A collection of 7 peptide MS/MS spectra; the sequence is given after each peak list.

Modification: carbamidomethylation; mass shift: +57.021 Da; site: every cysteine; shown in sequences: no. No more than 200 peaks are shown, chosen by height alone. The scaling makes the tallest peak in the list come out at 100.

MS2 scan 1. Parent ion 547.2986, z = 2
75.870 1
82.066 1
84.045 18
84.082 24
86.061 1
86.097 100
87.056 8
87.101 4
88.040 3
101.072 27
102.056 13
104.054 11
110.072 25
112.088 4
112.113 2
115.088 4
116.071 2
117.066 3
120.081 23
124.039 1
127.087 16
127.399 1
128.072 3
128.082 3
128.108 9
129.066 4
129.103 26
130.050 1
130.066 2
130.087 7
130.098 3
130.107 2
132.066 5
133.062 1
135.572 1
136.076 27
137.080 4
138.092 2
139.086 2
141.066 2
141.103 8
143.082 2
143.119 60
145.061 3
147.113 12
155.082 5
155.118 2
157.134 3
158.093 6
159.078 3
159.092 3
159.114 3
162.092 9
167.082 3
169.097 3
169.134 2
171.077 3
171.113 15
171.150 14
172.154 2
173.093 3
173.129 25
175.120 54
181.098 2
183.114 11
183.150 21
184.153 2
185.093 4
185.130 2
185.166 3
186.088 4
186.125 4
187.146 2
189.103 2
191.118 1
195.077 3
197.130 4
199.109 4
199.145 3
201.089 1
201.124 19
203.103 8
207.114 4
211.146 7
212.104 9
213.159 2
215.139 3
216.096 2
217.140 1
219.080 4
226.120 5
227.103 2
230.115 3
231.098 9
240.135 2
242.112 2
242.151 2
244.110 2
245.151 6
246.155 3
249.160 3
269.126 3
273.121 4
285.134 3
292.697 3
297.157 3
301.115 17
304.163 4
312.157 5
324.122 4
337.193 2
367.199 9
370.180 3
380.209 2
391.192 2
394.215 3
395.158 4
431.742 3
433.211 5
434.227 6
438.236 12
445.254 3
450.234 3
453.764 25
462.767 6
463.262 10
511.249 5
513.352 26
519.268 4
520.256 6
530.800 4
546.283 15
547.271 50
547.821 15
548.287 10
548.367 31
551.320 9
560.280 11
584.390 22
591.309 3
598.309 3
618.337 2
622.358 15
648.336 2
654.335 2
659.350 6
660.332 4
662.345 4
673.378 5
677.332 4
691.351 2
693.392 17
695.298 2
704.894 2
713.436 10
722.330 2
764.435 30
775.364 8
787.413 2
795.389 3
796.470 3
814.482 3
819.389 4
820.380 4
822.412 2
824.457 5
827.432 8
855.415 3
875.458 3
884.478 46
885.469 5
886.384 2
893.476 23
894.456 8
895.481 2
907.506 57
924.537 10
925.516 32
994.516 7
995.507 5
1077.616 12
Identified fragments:
m/z 147.113: y1 +K
m/z 367.199: y3 +GY
m/z 438.236: y4 +A
m/z 551.320: y5 +L
m/z 622.358: y6 +A
m/z 693.392: y7 +A
m/z 764.435: y8 +A
m/z 893.476: y9 +E
m/z 994.516: y10 +T
m/z 201.124: b2 +VT
m/z 129.103: y1-18
m/z 130.087: y1-17
m/z 875.458: y9-18
m/z 183.114: b2-18
m/z 312.157: b3-18
m/z 173.129: a2
m/z 242.151: internal LAG
m/z 84.045: imm(E-18)
m/z 84.082: imm(K-17)
m/z 86.097: imm(L/I)
m/z 102.056: imm(E)
m/z 136.076: imm(Y)
m/z 87.101: imm(L/I) 13C
m/z 137.080: imm(Y) 13C
Sequence: VTEAAALAGYK (almost certain, 99%)
Share of listed intensity explained: 28% | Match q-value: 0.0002

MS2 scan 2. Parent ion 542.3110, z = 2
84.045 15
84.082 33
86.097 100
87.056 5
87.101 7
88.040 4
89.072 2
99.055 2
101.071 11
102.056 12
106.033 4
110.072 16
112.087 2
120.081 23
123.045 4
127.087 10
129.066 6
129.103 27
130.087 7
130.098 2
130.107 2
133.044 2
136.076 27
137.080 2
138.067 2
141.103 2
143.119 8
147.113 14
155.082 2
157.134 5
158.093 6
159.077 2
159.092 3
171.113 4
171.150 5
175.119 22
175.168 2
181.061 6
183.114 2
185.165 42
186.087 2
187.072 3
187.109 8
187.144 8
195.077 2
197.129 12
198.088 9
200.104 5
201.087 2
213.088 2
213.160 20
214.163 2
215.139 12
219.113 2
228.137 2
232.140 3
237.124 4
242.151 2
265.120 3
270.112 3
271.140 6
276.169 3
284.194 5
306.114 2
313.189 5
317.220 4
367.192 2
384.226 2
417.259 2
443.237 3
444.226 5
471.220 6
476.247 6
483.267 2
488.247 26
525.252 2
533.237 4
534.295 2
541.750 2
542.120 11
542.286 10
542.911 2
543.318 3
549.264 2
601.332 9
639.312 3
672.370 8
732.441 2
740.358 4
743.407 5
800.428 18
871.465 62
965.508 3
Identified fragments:
m/z 175.119: y1 +R
m/z 488.247: y4 +PSE
m/z 601.332: y5 +I
m/z 672.370: y6 +A
m/z 743.407: y7 +A
m/z 800.428: y8 +G
m/z 871.465: y9 +A
m/z 213.160: b2 +LV
m/z 284.194: b3 +A
m/z 158.093: y1-17
m/z 471.220: y4-17
m/z 185.165: a2
m/z 101.071: internal AG-28
m/z 129.066: internal AG
m/z 143.119: internal VA-28
m/z 171.113: internal VA
m/z 200.104: internal AGA
m/z 228.137: internal VAG
m/z 271.140: internal AGAA
m/z 313.189: internal GAAI
m/z 84.045: imm(E-18)
m/z 86.097: imm(L/I)
m/z 102.056: imm(E)
m/z 112.087: imm(R-17)
m/z 87.101: imm(L/I) 13C
m/z 214.163: b2 13C
Sequence: LVAGAAIPSER (almost certain, 99%)
Share of listed intensity explained: 52% | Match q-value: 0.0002

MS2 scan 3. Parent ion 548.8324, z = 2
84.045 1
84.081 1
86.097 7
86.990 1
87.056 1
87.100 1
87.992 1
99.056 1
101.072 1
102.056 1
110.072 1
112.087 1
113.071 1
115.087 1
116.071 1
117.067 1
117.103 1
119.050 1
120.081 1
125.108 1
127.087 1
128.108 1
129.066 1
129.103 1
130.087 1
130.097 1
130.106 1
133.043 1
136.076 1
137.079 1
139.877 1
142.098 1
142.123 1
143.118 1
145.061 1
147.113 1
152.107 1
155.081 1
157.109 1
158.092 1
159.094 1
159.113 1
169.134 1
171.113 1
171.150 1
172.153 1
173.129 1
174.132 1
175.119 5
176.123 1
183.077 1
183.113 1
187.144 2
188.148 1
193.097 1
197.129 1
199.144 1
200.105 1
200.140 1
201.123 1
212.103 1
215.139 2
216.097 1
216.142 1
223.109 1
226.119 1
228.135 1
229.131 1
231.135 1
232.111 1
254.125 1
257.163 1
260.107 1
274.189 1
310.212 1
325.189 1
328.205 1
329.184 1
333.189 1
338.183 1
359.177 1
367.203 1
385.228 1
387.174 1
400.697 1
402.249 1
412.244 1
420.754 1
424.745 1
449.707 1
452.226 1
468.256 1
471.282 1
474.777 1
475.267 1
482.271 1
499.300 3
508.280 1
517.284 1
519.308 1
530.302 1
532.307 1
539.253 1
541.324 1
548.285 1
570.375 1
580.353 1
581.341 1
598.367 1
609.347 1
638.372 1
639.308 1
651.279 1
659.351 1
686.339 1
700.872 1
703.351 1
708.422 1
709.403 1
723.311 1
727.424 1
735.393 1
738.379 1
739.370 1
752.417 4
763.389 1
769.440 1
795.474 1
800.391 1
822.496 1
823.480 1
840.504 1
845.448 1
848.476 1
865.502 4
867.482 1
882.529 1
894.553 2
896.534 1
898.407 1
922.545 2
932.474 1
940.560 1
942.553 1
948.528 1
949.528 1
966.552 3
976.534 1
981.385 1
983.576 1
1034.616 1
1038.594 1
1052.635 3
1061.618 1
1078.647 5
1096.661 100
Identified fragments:
m/z 175.119: y1 +R
m/z 274.189: y2 +V
m/z 402.249: y3 +Q
m/z 499.300: y4 +P
m/z 328.205: y5^2 +R
m/z 769.440: y6 +N
m/z 385.228: y6^2
m/z 882.529: y7 +I
m/z 983.576: y8 +T
m/z 215.139: b2 +IT
m/z 598.367: b5 +INR
m/z 823.480: b7 +PQ
m/z 412.244: b7^2
m/z 922.545: b8 +V
m/z 157.109: y1-18
m/z 158.092: y1-17
m/z 257.163: y2-17
m/z 482.271: y4-17
m/z 638.372: y5-17
m/z 752.417: y6-17
m/z 865.502: y7-17
m/z 966.552: y8-17
m/z 197.129: b2-18
m/z 310.212: b3-18
m/z 580.353: b5-18
m/z 581.341: b5-17
m/z 187.144: a2
m/z 570.375: a5
m/z 894.553: a8
m/z 1096.661: parent
m/z 325.189: internal PQV
m/z 329.184: internal TIN
m/z 84.045: imm(Q-17)
m/z 86.097: imm(L/I)
m/z 87.056: imm(N)
m/z 101.072: imm(Q)
m/z 112.087: imm(R-17)
m/z 87.100: imm(L/I) 13C
m/z 159.094: y1-17 13C
m/z 176.123: y1 13C
m/z 188.148: a2 13C
m/z 216.142: b2 13C
Sequence: ITINRPQVR (highly likely, 90%)
Share of listed intensity explained: 84% | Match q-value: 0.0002 | Organism: Enterobacter cloacae

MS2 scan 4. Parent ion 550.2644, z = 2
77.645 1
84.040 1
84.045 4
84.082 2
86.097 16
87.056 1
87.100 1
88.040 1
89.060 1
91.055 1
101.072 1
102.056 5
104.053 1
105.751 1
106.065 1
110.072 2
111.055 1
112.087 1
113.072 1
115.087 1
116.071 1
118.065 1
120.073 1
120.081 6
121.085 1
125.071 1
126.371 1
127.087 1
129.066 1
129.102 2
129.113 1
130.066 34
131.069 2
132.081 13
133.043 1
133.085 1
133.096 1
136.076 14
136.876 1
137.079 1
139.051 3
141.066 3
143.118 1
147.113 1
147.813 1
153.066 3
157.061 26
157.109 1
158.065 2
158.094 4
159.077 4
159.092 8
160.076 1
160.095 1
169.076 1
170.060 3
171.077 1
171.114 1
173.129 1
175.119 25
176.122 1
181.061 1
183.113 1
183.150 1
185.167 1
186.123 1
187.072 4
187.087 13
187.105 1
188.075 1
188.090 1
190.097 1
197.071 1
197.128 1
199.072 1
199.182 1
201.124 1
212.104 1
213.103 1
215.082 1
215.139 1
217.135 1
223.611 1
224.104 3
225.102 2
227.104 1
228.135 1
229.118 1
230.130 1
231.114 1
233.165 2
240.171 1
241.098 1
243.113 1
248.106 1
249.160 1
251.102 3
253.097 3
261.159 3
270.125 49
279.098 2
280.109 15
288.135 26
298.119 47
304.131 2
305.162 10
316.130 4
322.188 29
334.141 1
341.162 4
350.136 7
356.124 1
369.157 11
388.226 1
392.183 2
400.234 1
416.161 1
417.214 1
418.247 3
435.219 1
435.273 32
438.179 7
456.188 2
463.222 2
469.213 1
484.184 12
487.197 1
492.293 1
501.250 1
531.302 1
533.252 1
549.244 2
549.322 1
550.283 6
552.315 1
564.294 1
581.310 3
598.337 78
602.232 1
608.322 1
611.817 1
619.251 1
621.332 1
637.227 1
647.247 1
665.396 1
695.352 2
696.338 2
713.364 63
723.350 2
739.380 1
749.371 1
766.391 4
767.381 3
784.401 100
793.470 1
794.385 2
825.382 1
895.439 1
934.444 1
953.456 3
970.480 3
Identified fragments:
m/z 175.119: y1 +R
m/z 322.188: y2 +F
m/z 435.273: y3 +L
m/z 598.337: y4 +Y
m/z 713.364: y5 +D
m/z 784.401: y6 +A
m/z 970.480: y7 +W
m/z 316.130: b2 +EW
m/z 157.109: y1-18
m/z 158.094: y1-17
m/z 305.162: y2-17
m/z 418.247: y3-17
m/z 581.310: y4-17
m/z 695.352: y5-18
m/z 696.338: y5-17
m/z 766.391: y6-18
m/z 767.381: y6-17
m/z 953.456: y7-17
m/z 298.119: b2-18
m/z 369.157: b3-18
m/z 484.184: b4-18
m/z 647.247: b5-18
m/z 102.056: a1
m/z 288.135: a2
m/z 159.077: internal AD-28
m/z 187.072: internal AD
m/z 233.165: internal LF-28
m/z 251.102: internal DY-28
m/z 261.159: internal LF
m/z 279.098: internal DY
m/z 350.136: internal ADY
m/z 392.183: internal DYL
m/z 463.222: internal ADYL
m/z 84.045: imm(E-18)
m/z 86.097: imm(L/I)
m/z 88.040: imm(D)
m/z 112.087: imm(R-17)
m/z 120.081: imm(F)
m/z 129.113: imm(R)
m/z 136.076: imm(Y)
m/z 159.092: imm(W)
m/z 87.100: imm(L/I) 13C
m/z 121.085: imm(F) 13C
m/z 137.079: imm(Y) 13C
m/z 160.095: imm(W) 13C
m/z 176.122: y1 13C
m/z 188.075: internal AD 13C
Sequence: EWADYLFR (almost certain, 99%)
Share of listed intensity explained: 69% | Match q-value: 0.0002

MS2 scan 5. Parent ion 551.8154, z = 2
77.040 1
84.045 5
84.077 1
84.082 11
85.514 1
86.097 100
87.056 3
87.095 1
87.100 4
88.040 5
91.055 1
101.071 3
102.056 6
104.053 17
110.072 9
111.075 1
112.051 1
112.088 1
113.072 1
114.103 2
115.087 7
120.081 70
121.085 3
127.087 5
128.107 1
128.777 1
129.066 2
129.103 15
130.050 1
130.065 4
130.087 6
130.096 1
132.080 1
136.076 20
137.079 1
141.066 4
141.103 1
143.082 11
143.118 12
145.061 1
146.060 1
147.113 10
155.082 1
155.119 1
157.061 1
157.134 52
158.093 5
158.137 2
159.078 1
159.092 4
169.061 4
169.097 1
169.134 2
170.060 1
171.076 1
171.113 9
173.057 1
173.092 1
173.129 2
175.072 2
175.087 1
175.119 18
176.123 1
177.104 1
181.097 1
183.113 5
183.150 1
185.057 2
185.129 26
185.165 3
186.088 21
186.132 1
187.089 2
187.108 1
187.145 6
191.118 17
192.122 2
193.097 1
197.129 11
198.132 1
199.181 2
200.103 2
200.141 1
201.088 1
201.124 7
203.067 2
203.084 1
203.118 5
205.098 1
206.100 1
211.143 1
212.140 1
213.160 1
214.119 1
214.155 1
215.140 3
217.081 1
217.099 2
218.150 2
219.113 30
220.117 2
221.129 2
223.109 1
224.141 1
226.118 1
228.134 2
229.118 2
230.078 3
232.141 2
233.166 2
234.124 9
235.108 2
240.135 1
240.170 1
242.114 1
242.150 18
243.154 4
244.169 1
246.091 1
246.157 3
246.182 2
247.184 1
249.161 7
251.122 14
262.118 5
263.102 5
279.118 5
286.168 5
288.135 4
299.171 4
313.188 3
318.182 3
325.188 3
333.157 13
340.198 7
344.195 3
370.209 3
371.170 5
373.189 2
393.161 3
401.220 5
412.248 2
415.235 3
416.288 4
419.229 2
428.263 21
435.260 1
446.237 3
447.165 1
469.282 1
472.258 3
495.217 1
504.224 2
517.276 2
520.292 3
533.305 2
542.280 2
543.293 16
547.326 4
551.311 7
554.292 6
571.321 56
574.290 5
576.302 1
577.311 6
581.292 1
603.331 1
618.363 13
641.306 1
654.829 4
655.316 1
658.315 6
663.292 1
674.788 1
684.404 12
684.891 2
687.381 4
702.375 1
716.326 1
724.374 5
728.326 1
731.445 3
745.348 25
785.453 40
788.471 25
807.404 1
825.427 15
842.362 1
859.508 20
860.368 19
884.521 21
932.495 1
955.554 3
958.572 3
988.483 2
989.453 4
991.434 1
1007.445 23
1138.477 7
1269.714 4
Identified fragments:
m/z 175.119: y1 +R
m/z 571.321: y5
m/z 684.404: y6 +L
m/z 785.453: y7 +T
m/z 884.521: y8 +V
m/z 955.554: y9 +A
m/z 219.113: b2 +FA
m/z 318.182: b3 +V
m/z 419.229: b4 +T
m/z 158.093: y1-17
m/z 554.292: y5-17
m/z 469.282: y9-18^2
m/z 401.220: b4-18
m/z 191.118: a2
m/z 84.045: imm(E-18)
m/z 86.097: imm(L/I)
m/z 102.056: imm(E)
m/z 112.088: imm(R-17)
m/z 120.081: imm(F)
m/z 87.100: imm(L/I) 13C
m/z 121.085: imm(F) 13C
m/z 176.123: y1 13C
m/z 192.122: a2 13C
m/z 220.117: b2 13C
Sequence: FAVTLPVAER (almost certain, 99%)
Share of listed intensity explained: 34% | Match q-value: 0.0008

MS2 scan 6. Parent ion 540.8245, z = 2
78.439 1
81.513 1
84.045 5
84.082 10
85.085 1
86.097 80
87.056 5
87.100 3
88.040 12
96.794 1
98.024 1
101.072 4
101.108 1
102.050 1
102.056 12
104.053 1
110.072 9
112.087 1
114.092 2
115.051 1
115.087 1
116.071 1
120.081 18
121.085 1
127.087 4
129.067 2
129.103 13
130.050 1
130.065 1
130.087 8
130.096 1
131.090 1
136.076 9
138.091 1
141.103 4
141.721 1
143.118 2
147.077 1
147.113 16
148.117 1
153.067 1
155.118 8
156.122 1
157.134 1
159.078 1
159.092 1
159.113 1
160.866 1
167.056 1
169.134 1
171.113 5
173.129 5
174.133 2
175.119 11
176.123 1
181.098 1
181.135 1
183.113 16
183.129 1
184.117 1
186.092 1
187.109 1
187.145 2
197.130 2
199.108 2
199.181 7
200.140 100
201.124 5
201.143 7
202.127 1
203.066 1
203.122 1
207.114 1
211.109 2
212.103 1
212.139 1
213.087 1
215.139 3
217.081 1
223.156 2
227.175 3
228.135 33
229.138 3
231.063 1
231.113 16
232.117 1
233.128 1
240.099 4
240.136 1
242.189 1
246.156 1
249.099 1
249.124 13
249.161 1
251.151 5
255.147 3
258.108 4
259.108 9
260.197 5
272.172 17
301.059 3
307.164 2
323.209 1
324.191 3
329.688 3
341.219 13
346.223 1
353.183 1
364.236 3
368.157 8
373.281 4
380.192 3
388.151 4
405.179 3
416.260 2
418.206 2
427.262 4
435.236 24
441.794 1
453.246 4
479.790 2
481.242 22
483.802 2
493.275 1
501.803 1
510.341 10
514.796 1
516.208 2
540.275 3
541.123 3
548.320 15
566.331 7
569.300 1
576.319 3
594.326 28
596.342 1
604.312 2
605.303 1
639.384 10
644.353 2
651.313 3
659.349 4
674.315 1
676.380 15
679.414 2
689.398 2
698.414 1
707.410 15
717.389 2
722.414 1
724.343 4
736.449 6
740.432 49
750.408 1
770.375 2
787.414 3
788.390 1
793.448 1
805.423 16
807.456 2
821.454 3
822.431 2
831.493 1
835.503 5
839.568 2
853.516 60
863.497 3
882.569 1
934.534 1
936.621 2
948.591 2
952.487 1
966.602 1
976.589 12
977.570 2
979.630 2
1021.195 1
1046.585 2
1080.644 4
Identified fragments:
m/z 147.113: y1 +K
m/z 260.197: y2 +I
m/z 373.281: y3 +L
m/z 510.341: y4 +H
m/z 639.384: y5 +E
m/z 740.432: y6 +T
m/z 853.516: y7 +L
m/z 427.262: y7^2
m/z 966.602: y8 +L
m/z 483.802: y8^2
m/z 228.135: b2 +NL
m/z 341.219: b3 +L
m/z 821.454: b7
m/z 934.534: b8 +I
m/z 129.103: y1-18
m/z 130.087: y1-17
m/z 242.189: y2-18
m/z 835.503: y7-18
m/z 948.591: y8-18
m/z 211.109: b2-17
m/z 323.209: b3-18
m/z 324.191: b3-17
m/z 87.056: a1
m/z 200.140: a2
m/z 1080.644: parent
m/z 187.145: internal LT-28
m/z 197.130: internal LT-18
m/z 199.181: internal LL-28
m/z 215.139: internal LT
m/z 223.156: internal HL-28
m/z 227.175: internal LL
m/z 251.151: internal HL
m/z 364.236: internal HLI
m/z 368.157: internal TEH
m/z 380.192: internal EHL
m/z 481.242: internal LTEH
m/z 493.275: internal EHLI
m/z 84.045: imm(E-18)
m/z 84.082: imm(K-17)
m/z 86.097: imm(L/I)
m/z 101.108: imm(K)
m/z 102.056: imm(E)
m/z 110.072: imm(H)
m/z 85.085: imm(K-17) 13C
m/z 87.100: imm(L/I) 13C
m/z 131.090: y1-17 13C
m/z 148.117: y1 13C
m/z 201.143: a2 13C
m/z 229.138: b2 13C
Sequence: NLLTEHLIK (almost certain, 99%)
Share of listed intensity explained: 55% | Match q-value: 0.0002 | Organism: Enterobacter cloacae

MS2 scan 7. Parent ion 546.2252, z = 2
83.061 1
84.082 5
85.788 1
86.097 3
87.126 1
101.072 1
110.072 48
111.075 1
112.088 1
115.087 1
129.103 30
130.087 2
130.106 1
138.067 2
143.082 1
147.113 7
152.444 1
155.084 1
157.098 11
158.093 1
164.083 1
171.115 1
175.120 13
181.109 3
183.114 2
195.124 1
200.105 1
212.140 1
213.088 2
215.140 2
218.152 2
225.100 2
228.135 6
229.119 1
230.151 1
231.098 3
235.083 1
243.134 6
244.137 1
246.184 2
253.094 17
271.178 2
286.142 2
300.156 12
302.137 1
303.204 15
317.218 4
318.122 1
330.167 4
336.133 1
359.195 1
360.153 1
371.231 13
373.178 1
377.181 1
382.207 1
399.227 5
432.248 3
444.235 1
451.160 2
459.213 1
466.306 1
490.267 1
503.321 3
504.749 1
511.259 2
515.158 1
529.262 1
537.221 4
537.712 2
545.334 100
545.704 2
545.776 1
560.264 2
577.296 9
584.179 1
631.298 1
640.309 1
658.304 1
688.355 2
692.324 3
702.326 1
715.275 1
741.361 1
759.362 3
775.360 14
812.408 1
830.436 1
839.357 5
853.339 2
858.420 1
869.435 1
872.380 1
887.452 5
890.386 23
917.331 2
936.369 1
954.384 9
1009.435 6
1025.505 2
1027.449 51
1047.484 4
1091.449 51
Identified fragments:
m/z 175.120: y1 +R
m/z 377.181: y3 +SD
m/z 490.267: y4 +L
m/z 577.296: y5 +S
m/z 692.324: y6 +D
m/z 839.357: y7 +M(ox)
m/z 954.384: y8 +D
m/z 253.094: b2 +HD
m/z 515.158: b4 +M(ox)D
m/z 715.275: b6 +SL
m/z 917.331: b8 +SD
m/z 158.093: y1-17
m/z 360.153: y3-17
m/z 560.264: y5-17
m/z 775.360: y7-64
m/z 890.386: y8-64
m/z 936.369: y8-18
m/z 235.083: b2-18
m/z 336.133: b3-64
m/z 451.160: b4-64
m/z 584.179: b5-18
m/z 853.339: b8-64
m/z 225.100: a2
m/z 537.221: parent-18^2
m/z 537.712: parent-17^2
m/z 1091.449: parent
m/z 86.097: imm(L/I)
m/z 110.072: imm(H)
m/z 112.088: imm(R-17)
m/z 111.075: imm(H) 13C
Sequence: HDM(ox)DSLSDR (almost certain, 99%)
Share of listed intensity explained: 38% | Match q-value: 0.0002

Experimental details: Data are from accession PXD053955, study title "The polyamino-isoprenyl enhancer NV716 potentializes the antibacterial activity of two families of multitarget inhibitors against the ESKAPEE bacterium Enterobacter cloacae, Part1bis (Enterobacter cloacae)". The sample was taken from Enterobacter cloacae. Sample conditions: strain: ATCC 23355; material: cell lysate; extract: streptavidin enrichment of click-labelled proteins. The enzyme used for digestion was trypsin. Data acquired on Q Exactive Plus. These are deconvoluted peaks, so an ion of higher charge, the precursor included, can appear at its 1+ m/z.